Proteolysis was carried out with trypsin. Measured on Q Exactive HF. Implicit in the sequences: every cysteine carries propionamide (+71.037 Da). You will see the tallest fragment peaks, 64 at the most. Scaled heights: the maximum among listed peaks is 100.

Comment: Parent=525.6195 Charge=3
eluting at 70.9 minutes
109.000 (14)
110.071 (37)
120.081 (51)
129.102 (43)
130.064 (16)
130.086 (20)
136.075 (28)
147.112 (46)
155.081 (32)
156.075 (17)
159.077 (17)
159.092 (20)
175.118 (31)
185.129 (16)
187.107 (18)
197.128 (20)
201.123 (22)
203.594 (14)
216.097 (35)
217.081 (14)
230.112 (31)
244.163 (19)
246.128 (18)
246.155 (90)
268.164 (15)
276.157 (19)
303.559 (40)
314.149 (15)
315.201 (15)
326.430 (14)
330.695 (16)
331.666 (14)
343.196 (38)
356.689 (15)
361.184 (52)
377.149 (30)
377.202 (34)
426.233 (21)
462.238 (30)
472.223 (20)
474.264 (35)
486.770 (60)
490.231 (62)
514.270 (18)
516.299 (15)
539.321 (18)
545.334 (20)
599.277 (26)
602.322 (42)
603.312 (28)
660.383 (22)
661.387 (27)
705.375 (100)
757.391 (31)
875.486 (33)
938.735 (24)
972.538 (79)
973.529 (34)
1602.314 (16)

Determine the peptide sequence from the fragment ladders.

The precursor has m/z 525.6195 and charge 3+, which gives a neutral mass of 1573.837 Da.

The y series goes from the C-terminus, and its starting value is water plus a proton (19.018):
y1 147.112: +128.094 = K
y2 276.157: +129.045 = E
y3 377.202: +101.045 = T
y? 705.375: +328.173 = a stretch of undetermined residues
y? 875.486: +170.111 = tentatively A + V, or G + L/I, order unknown
y? 972.538: +97.052 = P
From the last y ion up to MH+: 602.31 = a stretch of undetermined residues

Here is the b series, read from the N-terminus and starting from a proton (1.007):
b2 159.077: +158.070 = tentatively A + S, or G + T, order unknown
b3 230.112: +71.035 = A
b4 343.196: +113.084 = L/I
b5 490.231: +147.035 = M(+15.99)
b6 603.312: +113.081 = L/I
b8 757.391: +154.079 = tentatively G + P, order unknown

Across the two ladders, b 757.391 to the complement of y 875.486: 57.03 = G
Across the two ladders, b 757.391 to the complement of y 705.375: 113.09 = L/I

Putting the steps together: <158.070>ALM(ox)LPGL<328.173>TEK. This is not a full sequence. Any L could be I.

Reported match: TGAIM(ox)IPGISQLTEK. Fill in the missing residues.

- TG: calculated 158.069, observed 158.070
- SQL: calculated 328.175, observed 328.173
Calculated mass 1573.839 Da; observed 1573.837 Da.

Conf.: confident, 99%
Assigned peaks: 129.102 is y1-H2O+ | 130.086 is y1-NH3+ | 147.112 is y1+ | 159.077 is b2+ | 230.112 is b3+ | 268.164 is IPG internal | 276.157 is y2+ | 315.201 is a4+ | 343.196 is b4+ | 377.202 is y3+ | 426.233 is b5-CH4SO+ | 462.238 is a5+ | 472.223 is b5-H2O+ | 486.770 is y9++ | 490.231 is b5+ | 539.321 is b6-CH4SO+ | 603.312 is b6+ | 705.375 is y6+ | 757.391 is b8+ | 875.486 is y8+ | 972.538 is y9+